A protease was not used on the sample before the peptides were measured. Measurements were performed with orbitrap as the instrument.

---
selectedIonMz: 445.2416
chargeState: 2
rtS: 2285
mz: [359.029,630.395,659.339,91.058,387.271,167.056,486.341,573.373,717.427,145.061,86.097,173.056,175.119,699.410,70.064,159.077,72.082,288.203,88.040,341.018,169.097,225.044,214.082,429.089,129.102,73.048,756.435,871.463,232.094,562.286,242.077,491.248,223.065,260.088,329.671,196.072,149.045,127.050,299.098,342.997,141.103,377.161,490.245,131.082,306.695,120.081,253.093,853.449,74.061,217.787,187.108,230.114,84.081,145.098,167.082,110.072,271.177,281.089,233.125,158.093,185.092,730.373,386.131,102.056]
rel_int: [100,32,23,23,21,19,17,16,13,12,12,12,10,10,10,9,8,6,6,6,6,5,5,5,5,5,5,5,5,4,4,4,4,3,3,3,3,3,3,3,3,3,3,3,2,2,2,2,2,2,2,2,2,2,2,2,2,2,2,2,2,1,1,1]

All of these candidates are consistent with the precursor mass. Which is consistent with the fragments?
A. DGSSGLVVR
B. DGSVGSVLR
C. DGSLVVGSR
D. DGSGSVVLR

Option: D; peptide: DGSGSVVLR. b and y ions with a match: 6 for A, 7 for B, 5 for C and 9 for D.

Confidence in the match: 0.99
Annotation: imm. V at 72.082, imm. L/I at 86.097, a1 at 88.040, a2 at 145.061, y1-NH3 at 158.093, internal-SV-H2O at 169.097, b2 at 173.056, y1 at 175.119, internal-SV at 187.108, a3 at 232.094, b3-H2O at 242.077, b3 at 260.088, y2-NH3 at 271.177, y2 at 288.203, b4-H2O at 299.098, y6-H2O²⁺ at 306.695, b5-H2O at 386.131, y3 at 387.271, y4 at 486.341, y5 at 573.373, y6 at 630.395, y7-H2O at 699.410, y7 at 717.427, y8-H2O at 756.435